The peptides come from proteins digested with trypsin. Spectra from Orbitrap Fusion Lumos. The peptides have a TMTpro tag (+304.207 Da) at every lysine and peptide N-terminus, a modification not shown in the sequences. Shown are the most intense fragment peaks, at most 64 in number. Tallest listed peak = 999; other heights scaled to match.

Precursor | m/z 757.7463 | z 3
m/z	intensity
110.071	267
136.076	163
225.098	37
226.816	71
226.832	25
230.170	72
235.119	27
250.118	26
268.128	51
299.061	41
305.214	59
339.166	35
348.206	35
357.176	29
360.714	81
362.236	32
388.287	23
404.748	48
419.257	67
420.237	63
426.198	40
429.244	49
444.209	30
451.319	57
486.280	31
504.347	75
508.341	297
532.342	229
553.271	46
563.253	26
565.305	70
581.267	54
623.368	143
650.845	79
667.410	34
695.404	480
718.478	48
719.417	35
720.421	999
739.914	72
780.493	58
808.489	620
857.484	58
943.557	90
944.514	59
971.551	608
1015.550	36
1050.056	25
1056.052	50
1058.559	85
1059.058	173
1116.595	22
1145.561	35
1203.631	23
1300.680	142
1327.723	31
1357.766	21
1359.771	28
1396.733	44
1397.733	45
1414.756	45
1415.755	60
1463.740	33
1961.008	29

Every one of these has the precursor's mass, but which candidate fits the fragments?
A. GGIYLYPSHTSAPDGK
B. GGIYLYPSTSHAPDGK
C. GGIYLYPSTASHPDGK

C: GGIYLYPSTASHPDGK.

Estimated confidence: 99%
Marked peaks:
110.071  imm. H
136.076  imm. Y
225.098  int. SH
235.119  int. HP
305.214  intact tag
357.176  int. PSTA
360.714  y4++
362.236  b1+
419.257  b2+
420.237  y5-H2O++
429.244  y5++
444.209  int. PSTAS
451.319  y1+
504.347  a3+
508.341  y2+
532.342  b3+
581.267  int. PSTASH
623.368  y3+
650.845  y10++
667.410  a4+
695.404  b4+
720.421  y4+
780.493  a5+
808.489  b5+
857.484  y5+
943.557  a6+
944.514  y6+
971.551  b6+
1015.550  y7+
1116.595  y8+
1203.631  y9+
1300.680  y10+
1327.723  b10+
1396.733  b11-H2O+
1397.733  b11-H2O+ M+1
1414.756  b11+
1415.755  b11+ M+1
1463.740  y11+